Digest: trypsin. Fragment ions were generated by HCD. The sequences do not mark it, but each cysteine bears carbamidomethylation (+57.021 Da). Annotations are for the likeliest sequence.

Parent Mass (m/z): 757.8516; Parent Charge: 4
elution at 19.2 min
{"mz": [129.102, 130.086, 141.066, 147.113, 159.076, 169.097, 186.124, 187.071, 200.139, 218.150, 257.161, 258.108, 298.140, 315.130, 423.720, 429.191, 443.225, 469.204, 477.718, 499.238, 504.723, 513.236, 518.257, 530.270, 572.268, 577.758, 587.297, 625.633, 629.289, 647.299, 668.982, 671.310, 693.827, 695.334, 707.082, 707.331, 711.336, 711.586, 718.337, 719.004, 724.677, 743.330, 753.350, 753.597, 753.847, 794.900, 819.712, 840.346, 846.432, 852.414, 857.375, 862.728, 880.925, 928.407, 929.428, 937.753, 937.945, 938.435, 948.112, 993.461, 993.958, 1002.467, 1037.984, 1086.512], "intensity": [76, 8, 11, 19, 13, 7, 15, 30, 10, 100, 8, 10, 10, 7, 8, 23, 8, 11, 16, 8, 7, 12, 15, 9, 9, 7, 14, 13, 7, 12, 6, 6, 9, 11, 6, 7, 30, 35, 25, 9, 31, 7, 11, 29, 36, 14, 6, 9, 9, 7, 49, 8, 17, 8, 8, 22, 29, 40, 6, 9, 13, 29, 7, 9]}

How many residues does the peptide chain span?
31 amino acid residues.

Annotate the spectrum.
y1 +K (147.113) | y2 +A (218.150) | y6 (518.257) | y7 +E (647.299) | y8 +A (718.337) | y9 +K (846.432) | y9++ (423.720) | y12++ +QAQ (587.297) | y14++ +TD (695.334) | y16++ +AK (794.900) | y16+++ (530.270) | y17++ +D (852.414) | y18++ +G (880.925) | y19++ +N (937.945) | y19+++ (625.633) | y20++ +E (1002.467) | y21++ +A (1037.984) | y22++ +P (1086.512) | y22+++ (724.677) | y25+++ +GNN (819.712) | y26+++ +E (862.728) | y29+++ +AGK (948.112) | y29++++ (711.336) | b2 +AD (187.071) | b3 +A (258.108) | b4 +G (315.130) | b5 +K (443.225) | b6 +E (572.268) | b7 +G (629.289) | b8 +N (743.330) | b9 +N (857.375) | b9++ (429.191) | b10++ +P (477.718) | b11++ +A (513.236) | b12++ +E (577.758) | b19++ (928.407) | b29+++ (937.753) | y1-H2O (129.102) | y1-NH3 (130.086) | y2-H2O (200.139) | y19-NH3++ (929.428) | y20-H2O++ (993.461) | y20-NH3++ (993.958) | b9-NH3 (840.346) | b10-NH3++ (469.204) | b11-NH3++ (504.723) | a2 (159.076) | parent-H2O++++ (753.350) | parent-NH3++++ (753.597) | int(PA) (169.097) | int(GK) (186.124) | int(QK) (257.161) | int(PAE) (298.140) | y29++++ isotope (711.586) | parent-NH3++++ isotope (753.847)

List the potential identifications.
#1 ADAGKEGNNPAENGDAKTDQAQKAEGAGDAK, confident